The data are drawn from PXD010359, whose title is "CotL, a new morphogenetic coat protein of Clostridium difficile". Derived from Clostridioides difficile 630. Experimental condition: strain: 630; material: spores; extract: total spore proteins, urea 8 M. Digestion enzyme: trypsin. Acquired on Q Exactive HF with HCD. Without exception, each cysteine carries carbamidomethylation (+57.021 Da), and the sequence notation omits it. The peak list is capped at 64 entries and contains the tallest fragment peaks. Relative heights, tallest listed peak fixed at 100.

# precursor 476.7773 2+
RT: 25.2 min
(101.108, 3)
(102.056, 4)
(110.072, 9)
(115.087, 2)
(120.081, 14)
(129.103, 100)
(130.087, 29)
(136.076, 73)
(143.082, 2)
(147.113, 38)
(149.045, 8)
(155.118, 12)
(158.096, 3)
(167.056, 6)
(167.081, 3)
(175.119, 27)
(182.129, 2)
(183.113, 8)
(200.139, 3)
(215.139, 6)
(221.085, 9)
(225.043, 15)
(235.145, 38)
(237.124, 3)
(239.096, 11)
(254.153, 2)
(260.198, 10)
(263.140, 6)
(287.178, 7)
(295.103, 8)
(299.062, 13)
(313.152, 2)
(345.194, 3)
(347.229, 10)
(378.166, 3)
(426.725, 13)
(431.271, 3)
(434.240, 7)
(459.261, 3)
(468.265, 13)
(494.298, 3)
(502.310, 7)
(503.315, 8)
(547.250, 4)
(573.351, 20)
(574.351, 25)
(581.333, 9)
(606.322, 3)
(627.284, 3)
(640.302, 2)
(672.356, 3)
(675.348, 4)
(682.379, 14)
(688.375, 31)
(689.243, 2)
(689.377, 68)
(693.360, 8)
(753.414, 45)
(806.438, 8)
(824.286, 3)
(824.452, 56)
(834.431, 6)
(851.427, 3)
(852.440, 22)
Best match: KAATSFSIK - 99%
Mods: none
Intensity explained: 43%
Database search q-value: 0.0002
Protein: D-aminoacylase (CD630_31820, Q181U6)
Order taken from the database: none
What each peak is: 129.103 y1-H2O, 824.452 y8, 753.414 y7, 147.113 y1, 130.087 y1-NH3, 120.081 Imm-F, 682.379 y6, 468.265 precursor-NH3 2+, 260.198 y2, 347.229 y3, 581.333 y5, 693.360 b7, 183.113 b2-NH3, 806.438 b8, 675.348 b7-H2O, 200.139 b2, 101.108 a1, 459.261 b5, 494.298 y4, 606.322 b6, 182.129 b2-H2O, 254.153 b3-NH3